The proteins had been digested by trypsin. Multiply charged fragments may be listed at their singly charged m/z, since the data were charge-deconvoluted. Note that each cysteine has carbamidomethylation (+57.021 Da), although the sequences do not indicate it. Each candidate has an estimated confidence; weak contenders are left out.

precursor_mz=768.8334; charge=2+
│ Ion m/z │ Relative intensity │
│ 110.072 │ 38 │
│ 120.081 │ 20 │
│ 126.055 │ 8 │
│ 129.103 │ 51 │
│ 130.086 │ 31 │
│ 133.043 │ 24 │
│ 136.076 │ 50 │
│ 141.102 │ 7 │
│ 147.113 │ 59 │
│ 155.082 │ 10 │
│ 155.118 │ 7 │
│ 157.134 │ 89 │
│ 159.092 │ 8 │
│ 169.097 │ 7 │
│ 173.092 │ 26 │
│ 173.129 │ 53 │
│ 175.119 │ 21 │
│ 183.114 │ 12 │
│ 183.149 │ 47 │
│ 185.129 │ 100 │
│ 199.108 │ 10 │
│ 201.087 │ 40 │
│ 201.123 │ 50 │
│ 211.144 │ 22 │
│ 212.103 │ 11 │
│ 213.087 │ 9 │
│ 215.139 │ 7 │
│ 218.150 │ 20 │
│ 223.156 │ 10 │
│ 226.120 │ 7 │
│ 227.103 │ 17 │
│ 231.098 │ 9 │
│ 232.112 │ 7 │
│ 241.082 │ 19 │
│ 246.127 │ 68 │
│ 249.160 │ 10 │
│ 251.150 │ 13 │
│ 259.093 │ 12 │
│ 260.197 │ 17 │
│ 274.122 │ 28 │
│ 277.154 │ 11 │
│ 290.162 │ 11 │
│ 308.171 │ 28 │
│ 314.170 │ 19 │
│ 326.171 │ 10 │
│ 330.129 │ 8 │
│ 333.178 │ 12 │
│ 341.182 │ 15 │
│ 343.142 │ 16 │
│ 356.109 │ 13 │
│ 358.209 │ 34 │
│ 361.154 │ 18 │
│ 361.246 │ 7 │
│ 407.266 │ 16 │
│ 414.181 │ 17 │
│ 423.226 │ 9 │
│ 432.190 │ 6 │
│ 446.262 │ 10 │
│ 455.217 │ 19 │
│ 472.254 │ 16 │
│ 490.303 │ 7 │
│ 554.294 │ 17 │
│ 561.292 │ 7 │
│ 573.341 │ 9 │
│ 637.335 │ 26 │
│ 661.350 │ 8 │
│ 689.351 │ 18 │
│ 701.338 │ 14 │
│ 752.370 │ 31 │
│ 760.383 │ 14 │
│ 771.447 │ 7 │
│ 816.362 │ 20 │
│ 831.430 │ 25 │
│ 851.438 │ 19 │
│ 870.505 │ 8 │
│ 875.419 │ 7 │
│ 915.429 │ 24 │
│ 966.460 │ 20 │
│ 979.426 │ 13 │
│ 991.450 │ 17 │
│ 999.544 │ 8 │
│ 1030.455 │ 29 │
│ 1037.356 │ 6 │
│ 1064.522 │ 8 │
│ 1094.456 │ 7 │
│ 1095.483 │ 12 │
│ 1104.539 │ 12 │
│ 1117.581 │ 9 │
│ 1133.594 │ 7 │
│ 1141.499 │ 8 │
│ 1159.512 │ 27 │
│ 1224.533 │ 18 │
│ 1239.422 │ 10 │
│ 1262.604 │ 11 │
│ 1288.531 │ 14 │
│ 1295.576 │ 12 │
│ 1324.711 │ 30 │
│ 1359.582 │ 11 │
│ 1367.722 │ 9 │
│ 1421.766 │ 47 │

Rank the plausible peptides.
IAEEDYDM[Oxidation]M[Oxidation]FLK
Reliability: near certain, 99%
Close rivals: none found

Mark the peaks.
  120.081 F immonium
  129.103 y1-H2O
  130.086 y1-NH3
  136.076 Y immonium
  147.113 y1
  157.134 a2
  185.129 b2
  260.197 y2
  314.170 b3
  330.129 AEE internal
  407.266 y3
  490.303 y4-CH4SO
  637.335 y5-CH4SO
  701.338 y5
  752.370 y6-CH4SO
  816.362 y6
  915.429 y7-CH4SO
  979.426 y7
  1030.455 y8-CH4SO
  1094.456 y8
  1359.582 y11-CH4SO

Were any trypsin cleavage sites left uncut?
Zero missed sites.

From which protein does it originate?
SFRICE_034609 (SFRICE_034609, A0A2H1VE12, Spodoptera frugiperda), residues 239 to 250; it is shared, with other genes numbering 1.